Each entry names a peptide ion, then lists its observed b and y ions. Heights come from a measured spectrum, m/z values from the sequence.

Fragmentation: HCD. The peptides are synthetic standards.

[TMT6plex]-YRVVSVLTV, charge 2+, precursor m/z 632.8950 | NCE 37
```text
523.832 ... 1000 b7²⁺
467.290 ... 720 b6²⁺
219.134 ... 670 y2
574.355 ... 490 b8²⁺
417.755 ... 420 b5²⁺
933.572 ... 390 b6
1046.656 ... 240 b7
834.503 ... 150 b5
118.086 ... 100 y1
374.239 ... 60 b4²⁺
549.335 ... 50 b2
747.471 ... 40 b4
332.218 ... 30 y3
1147.704 ... 30 b8
393.234 ... 20 b1
872.556 ... 20 y8
648.403 ... 10 b3
```

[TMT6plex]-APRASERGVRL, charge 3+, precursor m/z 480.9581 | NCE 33
```text
277.684 ... 1000 b3²⁺
301.207 ... 1000 b1
421.240 ... 1000 b6²⁺
300.701 ... 800 y5²⁺
444.293 ... 600 y4
577.336 ... 600 b9²⁺
356.719 ... 400 b5²⁺
499.291 ... 400 b7²⁺
570.833 ... 200 y10²⁺
600.394 ... 200 y5
```

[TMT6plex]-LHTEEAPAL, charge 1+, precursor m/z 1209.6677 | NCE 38
```text
343.254 ... 1000 b1
839.446 ... 960 b5
480.313 ... 750 b2
710.403 ... 690 b4
581.361 ... 320 b3
910.483 ... 240 b6
300.192 ... 90 y3
867.421 ... 30 y8
1078.573 ... 30 b8
1007.536 ... 20 b7
371.229 ... 10 y4
```

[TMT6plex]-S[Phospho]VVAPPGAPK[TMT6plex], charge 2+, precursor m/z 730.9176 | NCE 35
```text
473.328 ... 1000 y2
795.493 ... 890 y6
698.440 ... 380 y5
595.305 ... 290 b3
666.343 ... 290 b4
397.169 ... 250 b1
601.387 ... 180 y4
866.530 ... 150 y7
376.276 ... 110 y1
544.366 ... 70 y3
349.724 ... 50 y5²⁺
496.237 ... 40 b2
965.598 ... 40 y8
1064.667 ... 20 y9
```

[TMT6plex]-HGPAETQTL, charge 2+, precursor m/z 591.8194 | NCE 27
```text
475.748 ... 1000 b7²⁺
526.272 ... 980 b8²⁺
233.150 ... 410 y2
721.383 ... 410 b5
950.489 ... 350 b7
411.719 ... 260 b6²⁺
822.431 ... 220 b6
361.195 ... 210 b5²⁺
367.229 ... 170 b1
462.256 ... 170 y4
132.102 ... 60 y1
424.251 ... 40 b2
```

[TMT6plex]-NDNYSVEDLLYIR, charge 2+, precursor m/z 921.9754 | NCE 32
```text
677.434 ... 1000 y5
1166.516 ... 820 b8
459.240 ... 580 b2
1384.711 ... 460 y11
175.119 ... 370 y1
792.461 ... 190 y6
823.378 ... 190 b5
1279.600 ... 190 b9
344.213 ... 170 b1
1392.684 ... 170 b10
736.346 ... 160 b4
1051.489 ... 150 b7
1107.604 ... 150 y9
573.283 ... 120 b3
1499.738 ... 110 y12
451.266 ... 90 y3
1270.668 ... 90 y10
288.203 ... 70 y2
1020.572 ... 70 y8
1555.748 ... 70 b11
564.350 ... 60 y4
```

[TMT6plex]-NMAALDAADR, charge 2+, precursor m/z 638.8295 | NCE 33
```text
432.220 ... 1000 y4
845.439 ... 820 b6
175.119 ... 730 y1
617.328 ... 360 b4
1102.540 ... 350 b9
344.213 ... 250 b1
546.291 ... 250 b3
475.254 ... 190 b2
730.412 ... 170 b5
802.405 ... 140 y8
916.476 ... 140 b7
933.446 ... 140 y9
731.368 ... 110 y7
987.513 ... 100 b8
660.331 ... 50 y6
290.146 ... 30 y2
361.183 ... 30 y3
```

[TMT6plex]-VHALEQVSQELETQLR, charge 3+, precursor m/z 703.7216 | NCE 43
```text
537.335 ... 1000 b3
466.298 ... 940 b2
269.171 ... 650 b3²⁺
233.652 ... 620 b2²⁺
329.239 ... 430 b1
390.234 ... 430 b5²⁺
779.461 ... 370 b5
454.264 ... 360 b6²⁺
517.309 ... 330 y4
175.119 ... 320 y1
650.419 ... 320 b4
325.713 ... 270 b4²⁺
1103.569 ... 240 y9
759.436 ... 230 y6
646.352 ... 210 y5
888.479 ... 160 y7
907.520 ... 110 b6
288.203 ... 90 y2
416.262 ... 70 y3
1016.537 ... 70 y8
1202.638 ... 40 y10
503.798 ... 20 b7²⁺
1006.588 ... 10 b7
```

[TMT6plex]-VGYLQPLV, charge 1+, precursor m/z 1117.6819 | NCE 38
```text
549.323 ... 1000 b3
662.407 ... 510 b4
386.260 ... 480 b2
790.466 ... 340 b5
329.239 ... 290 b1
328.223 ... 60 y3
231.170 ... 50 y2
887.519 ... 10 b6
1000.603 ... 10 b7
```

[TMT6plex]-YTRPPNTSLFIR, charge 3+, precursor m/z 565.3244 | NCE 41
```text
175.119 ... 1000 y1
1044.584 ... 530 y9
630.351 ... 410 b9²⁺
573.809 ... 400 b8²⁺
947.531 ... 310 y8
393.234 ... 290 b1
736.435 ... 290 y6
703.885 ... 280 b10²⁺
494.281 ... 250 b2
635.388 ... 220 y5
522.795 ... 210 y9²⁺
850.478 ... 210 y7
435.271 ... 140 y3
548.355 ... 120 y4
530.293 ... 90 b7²⁺
651.370 ... 80 y11²⁺
760.427 ... 80 b11²⁺
325.695 ... 70 b3²⁺
288.203 ... 60 y2
600.846 ... 60 y10²⁺
1146.610 ... 60 b8
479.769 ... 50 b6²⁺
650.382 ... 50 b3
474.269 ... 40 y8²⁺
374.221 ... 30 b4²⁺
```

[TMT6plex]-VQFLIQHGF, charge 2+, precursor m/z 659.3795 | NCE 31
```text
958.592 ... 1000 b6
830.534 ... 660 b5
717.450 ... 640 b4
360.167 ... 420 y3
576.840 ... 320 b8²⁺
604.366 ... 270 b3
548.329 ... 220 b7²⁺
457.297 ... 90 b2
488.225 ... 60 y4
329.239 ... 50 b1
601.309 ... 30 y5
223.108 ... 20 y2
714.393 ... 10 y6
989.520 ... 10 y8
```

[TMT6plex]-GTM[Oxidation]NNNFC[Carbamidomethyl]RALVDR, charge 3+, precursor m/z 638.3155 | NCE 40
```text
175.119 ... 1000 y1
573.336 ... 220 y5
388.239 ... 160 b2
502.298 ... 100 y4
290.146 ... 90 y2
389.214 ... 80 y3
287.192 ... 60 b1
689.836 ... 60 y11²⁺
535.275 ... 40 b3
575.793 ... 30 y9²⁺
649.318 ... 30 b4
365.222 ... 20 y6²⁺
518.771 ... 20 y8²⁺
632.814 ... 20 y10²⁺
763.361 ... 20 b5
812.400 ... 20 b12²⁺
877.404 ... 20 b6
445.237 ... 10 y7²⁺
```

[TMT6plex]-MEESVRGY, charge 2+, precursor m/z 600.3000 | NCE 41
```text
706.328 ... 1000 b4
619.296 ... 690 b3
490.253 ... 370 b2
805.396 ... 290 b5
581.304 ... 280 y5
710.347 ... 250 y6
839.389 ... 240 y7
182.081 ... 220 y1
481.252 ... 200 b6²⁺
361.211 ... 190 b1
239.103 ... 130 y2
```